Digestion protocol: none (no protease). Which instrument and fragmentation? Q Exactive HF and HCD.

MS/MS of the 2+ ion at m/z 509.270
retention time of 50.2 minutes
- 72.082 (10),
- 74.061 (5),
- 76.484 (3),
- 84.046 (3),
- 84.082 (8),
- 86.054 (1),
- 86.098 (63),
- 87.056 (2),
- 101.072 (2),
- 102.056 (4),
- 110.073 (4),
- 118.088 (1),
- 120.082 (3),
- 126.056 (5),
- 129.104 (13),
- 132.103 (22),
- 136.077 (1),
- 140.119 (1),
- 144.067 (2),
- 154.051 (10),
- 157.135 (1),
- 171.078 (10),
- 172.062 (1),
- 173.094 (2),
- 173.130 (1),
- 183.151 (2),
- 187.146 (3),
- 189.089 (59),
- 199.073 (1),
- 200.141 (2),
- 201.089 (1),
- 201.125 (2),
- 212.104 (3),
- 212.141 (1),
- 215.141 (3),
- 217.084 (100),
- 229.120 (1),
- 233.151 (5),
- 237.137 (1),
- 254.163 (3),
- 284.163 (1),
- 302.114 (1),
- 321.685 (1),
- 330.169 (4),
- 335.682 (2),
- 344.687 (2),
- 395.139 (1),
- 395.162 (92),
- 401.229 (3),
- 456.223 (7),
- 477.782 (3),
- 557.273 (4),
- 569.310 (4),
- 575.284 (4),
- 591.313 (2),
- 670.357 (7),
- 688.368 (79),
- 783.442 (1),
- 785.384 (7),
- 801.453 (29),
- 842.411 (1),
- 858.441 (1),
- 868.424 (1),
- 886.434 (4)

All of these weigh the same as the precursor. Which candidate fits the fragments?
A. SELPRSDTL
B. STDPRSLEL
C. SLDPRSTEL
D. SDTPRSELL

Option A: SELPRSDTL.

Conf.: 99%
Assignments: 217.08 is b_2; 688.37 is y_6; 86.10 is imm L/I; 189.09 is a_2; 801.45 is y_7; 132.10 is y_1; 670.36 is b_6; 785.38 is b_7; 456.22 is int. PRSD; 74.06 is imm T; 233.15 is y_2; 102.06 is imm E; 330.17 is b_3; 886.43 is b_8; 557.27 is int. PRSDT; 215.14 is y_2-H2O; 401.23 is y_7(2+); 254.16 is int. PR; 84.05 is imm E-H2O; 335.68 is b_6(2+); 344.69 is y_6(2+); 591.31 is y_5; 199.07 is b_2-H2O; 783.44 is y_7-H2O; 858.44 is a_8; 868.42 is b_8-H2O